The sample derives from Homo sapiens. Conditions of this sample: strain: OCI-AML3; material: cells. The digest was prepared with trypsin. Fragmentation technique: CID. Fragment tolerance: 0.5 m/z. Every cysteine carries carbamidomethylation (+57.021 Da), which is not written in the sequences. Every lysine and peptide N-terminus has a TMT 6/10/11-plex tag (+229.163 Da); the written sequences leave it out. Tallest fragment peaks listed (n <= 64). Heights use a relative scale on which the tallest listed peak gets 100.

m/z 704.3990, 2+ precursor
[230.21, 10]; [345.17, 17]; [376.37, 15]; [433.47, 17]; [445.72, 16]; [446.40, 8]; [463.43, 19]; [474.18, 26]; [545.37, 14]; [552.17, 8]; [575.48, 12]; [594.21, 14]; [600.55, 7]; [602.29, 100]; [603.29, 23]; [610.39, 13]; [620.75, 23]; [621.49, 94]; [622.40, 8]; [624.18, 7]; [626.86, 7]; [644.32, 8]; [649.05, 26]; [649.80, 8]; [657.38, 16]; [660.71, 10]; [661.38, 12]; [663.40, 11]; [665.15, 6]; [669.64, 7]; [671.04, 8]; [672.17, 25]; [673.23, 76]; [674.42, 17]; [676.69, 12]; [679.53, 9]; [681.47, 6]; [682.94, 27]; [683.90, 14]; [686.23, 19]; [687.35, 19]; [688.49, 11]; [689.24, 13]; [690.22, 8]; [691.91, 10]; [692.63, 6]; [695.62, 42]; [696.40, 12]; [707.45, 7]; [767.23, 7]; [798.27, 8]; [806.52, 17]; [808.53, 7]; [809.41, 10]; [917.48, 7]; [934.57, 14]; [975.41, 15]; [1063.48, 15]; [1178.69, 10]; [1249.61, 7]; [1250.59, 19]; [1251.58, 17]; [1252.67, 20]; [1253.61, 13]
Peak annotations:
376.37,y1
463.43,y2
610.39,y3
707.45,y4
806.52,y5
934.57,y6
1063.48,y7
345.17,b1
474.18,b2
602.29,b3
798.27,b5
695.62,parent-H2O++
603.29,b3 isotope
Best candidate: DEQVPFSK (almost certain)
Monoisotopic mass: 1406.7811 Da; Precursor error: +1.6 ppm; Intensity explained: 29%; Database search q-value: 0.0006; Measured neutral mass: 1406.783 Da